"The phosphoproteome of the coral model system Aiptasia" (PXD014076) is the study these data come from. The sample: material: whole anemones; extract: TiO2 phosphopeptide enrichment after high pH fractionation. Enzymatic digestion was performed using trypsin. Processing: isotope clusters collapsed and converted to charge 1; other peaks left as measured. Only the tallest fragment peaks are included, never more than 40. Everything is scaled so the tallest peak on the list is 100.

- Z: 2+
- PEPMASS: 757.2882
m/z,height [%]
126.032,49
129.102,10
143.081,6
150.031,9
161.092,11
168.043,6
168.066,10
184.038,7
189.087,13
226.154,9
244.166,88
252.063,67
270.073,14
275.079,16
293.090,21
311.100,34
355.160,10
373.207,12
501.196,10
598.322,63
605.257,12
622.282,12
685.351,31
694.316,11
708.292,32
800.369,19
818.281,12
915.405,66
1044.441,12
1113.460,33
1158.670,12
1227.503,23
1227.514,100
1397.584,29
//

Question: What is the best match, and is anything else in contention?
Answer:
1. STNS(+79.97)EDDSPQEPK	secure

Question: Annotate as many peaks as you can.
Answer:
y2+ +PK	244.17
y3+ +E	373.21
y5+ +PQ	598.32
y6+ +S	685.35
y8+ +DD	915.41
y9+ +E	1044.44
b2+ +ST	189.09
y1-H2O+	129.10
y2-H2O+	226.15
y10-H3PO4+	1113.46
y11-H3PO4+	1227.51
b5-H3PO4+	501.20
b8-H3PO4+	818.28
a2+	161.09
parent-H3PO4++	708.29
int PQE	355.16

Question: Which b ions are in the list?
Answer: b2.

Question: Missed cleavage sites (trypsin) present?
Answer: The peptide contains none.

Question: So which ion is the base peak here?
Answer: m/z 1227.514, ion y11-H3PO4+, the last 11 residues (NSEDDSPQEPK), charge 1+ after loss of phosphoric acid.

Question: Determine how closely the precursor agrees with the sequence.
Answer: Computed m/z 757.2881, giving +0.1 ppm error.